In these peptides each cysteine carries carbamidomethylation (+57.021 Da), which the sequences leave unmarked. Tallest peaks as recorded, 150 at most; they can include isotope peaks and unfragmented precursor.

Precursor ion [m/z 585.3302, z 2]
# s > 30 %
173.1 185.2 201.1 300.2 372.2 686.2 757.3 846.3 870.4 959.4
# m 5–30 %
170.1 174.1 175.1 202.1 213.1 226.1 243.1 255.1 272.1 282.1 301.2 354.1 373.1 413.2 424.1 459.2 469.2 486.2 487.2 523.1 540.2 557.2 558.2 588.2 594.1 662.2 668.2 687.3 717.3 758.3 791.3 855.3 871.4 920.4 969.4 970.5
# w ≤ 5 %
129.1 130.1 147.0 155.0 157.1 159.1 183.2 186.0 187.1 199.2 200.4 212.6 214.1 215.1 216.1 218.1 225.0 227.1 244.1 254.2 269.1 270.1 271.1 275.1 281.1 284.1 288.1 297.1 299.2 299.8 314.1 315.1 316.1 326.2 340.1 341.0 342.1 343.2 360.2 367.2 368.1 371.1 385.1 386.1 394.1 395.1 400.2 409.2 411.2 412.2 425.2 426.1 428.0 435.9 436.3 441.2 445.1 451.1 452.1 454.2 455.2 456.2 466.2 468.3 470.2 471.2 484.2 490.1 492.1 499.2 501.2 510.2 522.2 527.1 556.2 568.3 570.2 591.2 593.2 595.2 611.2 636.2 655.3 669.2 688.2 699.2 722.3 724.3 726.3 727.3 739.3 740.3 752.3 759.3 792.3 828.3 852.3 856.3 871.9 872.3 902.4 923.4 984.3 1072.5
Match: SLVLAEANPGAK (99%)
PTMs: none; Monoisotopic mass: 1168.6452 Da; Matched intensity: 56%; Cleavages seen: 10 of 11; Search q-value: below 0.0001; Protein's organism: Trichodesmium erythraeum
Annotation: y4 (372.2); y8 (757.3); b2 (201.1); a2 (173.1); y9 (870.4); y7 (686.2); b3 (300.2); y6 (557.2); y8 iso1 (758.3); y9 iso1 (871.4); y5 (486.2); y4 iso1 (373.1); y10 (969.4); y5-NH3 (469.2); y4-H2O (354.1); y6 iso1 (558.2); y7 iso1 (687.3); y10 iso1 (970.5); b4 (413.2); y7-H2O (668.2); y6-NH3 (540.2); y5 iso1 (487.2); b3-H2O (282.1); y1 (147.0); y3 (275.1); y2 (218.1); y8-NH3 (740.3); b2-H2O (183.2); b5 (484.2); y5-NH3 iso1 (470.2)

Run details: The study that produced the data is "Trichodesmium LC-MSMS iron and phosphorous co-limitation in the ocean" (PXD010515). Sample: Trichodesmium erythraeum IMS101. Proteins were cut into peptides with trypsin. Measurements were performed with Orbitrap Fusion as the instrument. Fragment tolerance: 0.5 m/z.